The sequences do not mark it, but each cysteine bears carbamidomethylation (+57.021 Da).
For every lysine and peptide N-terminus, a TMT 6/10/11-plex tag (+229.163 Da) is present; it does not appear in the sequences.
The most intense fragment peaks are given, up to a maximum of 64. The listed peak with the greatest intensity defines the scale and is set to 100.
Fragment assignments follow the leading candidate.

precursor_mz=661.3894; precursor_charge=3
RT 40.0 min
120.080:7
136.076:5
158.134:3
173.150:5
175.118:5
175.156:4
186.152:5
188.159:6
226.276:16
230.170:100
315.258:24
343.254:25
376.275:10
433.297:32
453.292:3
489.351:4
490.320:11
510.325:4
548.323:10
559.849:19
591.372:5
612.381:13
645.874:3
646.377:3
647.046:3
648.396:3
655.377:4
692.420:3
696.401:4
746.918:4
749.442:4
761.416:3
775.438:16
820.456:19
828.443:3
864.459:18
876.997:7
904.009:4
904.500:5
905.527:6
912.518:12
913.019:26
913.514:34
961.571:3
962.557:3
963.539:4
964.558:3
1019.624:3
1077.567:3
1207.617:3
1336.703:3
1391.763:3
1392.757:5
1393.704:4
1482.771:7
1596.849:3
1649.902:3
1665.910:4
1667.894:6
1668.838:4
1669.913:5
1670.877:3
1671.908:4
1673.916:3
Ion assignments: 230.170 [whole tag]; 433.297 [y(2)]; 343.254 [b(1)]; 315.258 [a(1)]; 820.456 [y(11)++]; 559.849 [y(6)++]; 864.459 [b(6)]; 775.438 [b(10)++]; 490.320 [b(2)]; 376.275 [y(1)]; 548.323 [y(3)]; 120.080 [imm(F)]; 591.372 [b(3)]; 963.539 [b(7)]; 746.918 [y(10)++]; 749.442 [b(5)]; 510.325 [y(5)++]; 696.401 [y(9)++]; 655.377 [prec-H2O+++]; 1077.567 [b(8)]; 646.377 [y(8)++ isotope]; 692.420 [b(4)]; 645.874 [y(8)++]; 453.292 [y(4)++]; 1019.624 [y(5)]; 1391.763 [y(9)]
Rank 1: IFTTGDVNKDGK
Estimated confidence: 99%
Calculated mass: 1981.1453 Da
Intensity explained: 59%
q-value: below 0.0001
Protein's organism: Homo sapiens
Neutral mass: 1981.146 Da

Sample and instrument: Species of origin: Homo sapiens. Peptides were generated by digestion with trypsin. Peptides were fragmented with HCD and the spectra were recorded on Orbitrap Fusion.